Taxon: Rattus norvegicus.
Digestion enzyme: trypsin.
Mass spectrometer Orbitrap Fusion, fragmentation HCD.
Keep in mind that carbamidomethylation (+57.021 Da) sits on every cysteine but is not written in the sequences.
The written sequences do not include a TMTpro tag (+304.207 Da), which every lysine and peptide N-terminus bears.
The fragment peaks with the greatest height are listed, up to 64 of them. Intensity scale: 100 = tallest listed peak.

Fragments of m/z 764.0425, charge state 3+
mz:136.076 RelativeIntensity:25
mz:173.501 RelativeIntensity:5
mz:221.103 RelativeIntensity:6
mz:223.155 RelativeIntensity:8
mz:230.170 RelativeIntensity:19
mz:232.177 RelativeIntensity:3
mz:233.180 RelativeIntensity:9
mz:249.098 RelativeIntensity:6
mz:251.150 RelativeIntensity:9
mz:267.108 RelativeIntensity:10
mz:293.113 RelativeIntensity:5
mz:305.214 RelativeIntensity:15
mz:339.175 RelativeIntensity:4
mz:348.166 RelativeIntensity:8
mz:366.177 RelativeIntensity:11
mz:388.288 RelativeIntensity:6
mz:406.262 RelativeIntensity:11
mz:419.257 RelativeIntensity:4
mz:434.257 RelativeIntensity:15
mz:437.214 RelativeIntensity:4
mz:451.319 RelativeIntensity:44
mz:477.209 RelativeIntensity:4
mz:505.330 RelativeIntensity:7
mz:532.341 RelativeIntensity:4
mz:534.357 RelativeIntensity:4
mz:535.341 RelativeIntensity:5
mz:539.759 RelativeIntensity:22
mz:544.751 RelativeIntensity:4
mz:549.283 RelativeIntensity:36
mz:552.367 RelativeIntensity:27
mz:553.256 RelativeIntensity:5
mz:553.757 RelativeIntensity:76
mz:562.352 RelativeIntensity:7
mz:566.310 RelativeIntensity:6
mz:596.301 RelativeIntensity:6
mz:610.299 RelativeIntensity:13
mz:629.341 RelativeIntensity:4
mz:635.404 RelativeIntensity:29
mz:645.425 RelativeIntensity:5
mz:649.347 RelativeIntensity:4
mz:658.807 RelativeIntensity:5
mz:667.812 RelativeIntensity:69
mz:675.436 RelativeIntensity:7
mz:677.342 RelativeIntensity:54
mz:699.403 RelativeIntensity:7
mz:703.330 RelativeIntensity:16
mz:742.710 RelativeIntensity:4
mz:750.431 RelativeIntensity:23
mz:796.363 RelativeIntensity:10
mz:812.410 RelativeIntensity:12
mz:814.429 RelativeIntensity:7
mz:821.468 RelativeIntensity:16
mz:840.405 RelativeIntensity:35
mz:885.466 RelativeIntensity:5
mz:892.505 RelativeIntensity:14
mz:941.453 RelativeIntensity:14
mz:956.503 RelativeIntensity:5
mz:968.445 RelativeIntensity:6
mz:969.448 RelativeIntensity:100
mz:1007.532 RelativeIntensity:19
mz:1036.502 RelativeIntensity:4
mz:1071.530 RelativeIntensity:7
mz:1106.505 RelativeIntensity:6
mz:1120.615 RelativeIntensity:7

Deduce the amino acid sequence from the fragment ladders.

Precursor at m/z 764.0425 and 3+, hence neutral mass 2289.106 Da.

y-ion series, C-terminus onward, starting at 19.018 (water plus a proton):
y1 451.319: +432.301 = K(+304.21)
y2 552.367: +101.048 = T
y3 699.403: +147.036 = M(+15.99)
y4 814.429: +115.026 = D
y5 885.466: +71.037 = A
y6 956.503: +71.037 = A
y7 1071.530: +115.027 = D
Intact peptide (MH+) less the final y ion: 1218.58 = an unresolved gap

b ladder (N-terminus first), start = proton (1.007):
b1 434.257: +433.250 = E with the terminal +304.21
b2 549.283: +115.026 = D
b3 677.342: +128.059 = Q
b4 840.405: +163.063 = Y
b5 969.448: +129.043 = E
b6 1106.505: +137.057 = H

Between the cleavages of b 1106.505 and y 1071.530, by the precursor mass: 113.09 = L/I

The matched sequence, EDQYEHLDAADM[Oxidation]TK, has a theoretical mass of 2289.108 Da. The steps do not tell L from I, so the letters chosen there are not shown by the ladders.

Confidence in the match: 99%
Fragment assignments:
ion	m/z
b5	969.448
b6^2	553.757
b8^2	667.812
b3	677.342
y1	451.319
b2	549.283
b4	840.405
y3-64	635.404
y2	552.367
Imm-Y	136.076
y4-64	750.431
y7-64	1007.532
y5-64	821.468
b9^2	703.330
tag ion	305.214
b1	434.257
a5	941.453
y6-64	892.505
b7^2	610.299
a4	812.410
HLD internal	366.177
a1	406.262
EH internal	267.108
b11^2	796.363
HL internal	251.150
HL-28 internal	223.155
y8-64	1120.615
y4	814.429
y3	699.403
y7	1071.530
EH-18 internal	249.098
b6	1106.505
b8-18^2	658.807
y2-17	535.341
y5	885.466
y6	956.503
YE internal	293.113
y2-18	534.357
b6-18^2	544.751
a3	649.347
precursor-64^3	742.710
HLDA internal	437.214